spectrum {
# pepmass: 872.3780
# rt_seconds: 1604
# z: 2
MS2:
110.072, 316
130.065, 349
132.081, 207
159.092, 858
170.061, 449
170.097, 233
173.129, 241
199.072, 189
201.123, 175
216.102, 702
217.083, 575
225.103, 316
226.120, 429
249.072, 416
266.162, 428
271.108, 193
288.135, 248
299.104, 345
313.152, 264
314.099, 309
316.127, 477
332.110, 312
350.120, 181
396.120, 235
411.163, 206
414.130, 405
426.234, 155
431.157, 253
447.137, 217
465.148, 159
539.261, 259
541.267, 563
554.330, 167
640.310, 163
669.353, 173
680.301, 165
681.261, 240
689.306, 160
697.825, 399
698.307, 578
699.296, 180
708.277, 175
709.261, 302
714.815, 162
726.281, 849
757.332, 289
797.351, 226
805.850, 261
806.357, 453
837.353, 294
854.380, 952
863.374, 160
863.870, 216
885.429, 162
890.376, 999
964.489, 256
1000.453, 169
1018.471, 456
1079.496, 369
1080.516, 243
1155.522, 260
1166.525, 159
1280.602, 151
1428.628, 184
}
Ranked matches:
#1 WEDSAHKPQSLDTDD: almost certain
Mass error: +1.8 ppm; Protein: Tumor necrosis factor receptor superfamily member 1A (TNFRSF1A, P19438); Position in protein: 341-355; Precursor neutral mass: 1742.741 Da; Residues whose order the peaks leave open: W1-E2, S4-A5, P8-Q9
Fragment matches: 110.072 is Imm-H; 159.092 is Imm-W; 173.129 is SL-CO internal; 199.072 is DT-H2O internal; 201.123 is SL internal; 217.083 is DT internal; 226.120 is PQ internal; 249.072 is y(2); 266.162 is HK internal; 288.135 is a(2); 313.152 is PQS internal; 316.127 is b(2); 332.110 is y(3)-H2O; 350.120 is y(3); 411.163 is DSAH internal; 426.234 is PQSL internal; 431.157 is b(3); 447.137 is y(4)-H2O; 465.148 is y(4); 541.267 is PQSLD internal; 640.310 is b(11)(2+); 689.306 is b(12)-NH3(2+); 697.825 is b(12)(2+); 708.277 is b(6)-H2O; 714.815 is y(13)(2+); 726.281 is b(6); 797.351 is b(14)-NH3(2+); 837.353 is b(7)-NH3; 854.380 is b(7); 863.374 is precursor-H2O(2+); 863.870 is precursor-NH3(2+); 890.376 is y(8); 1000.453 is y(9)-H2O; 1018.471 is y(9); 1079.496 is b(9); 1155.522 is y(10); 1166.525 is b(10); 1428.628 is y(13)

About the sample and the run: The sample material stems from Homo sapiens. Fragmentation = HCD.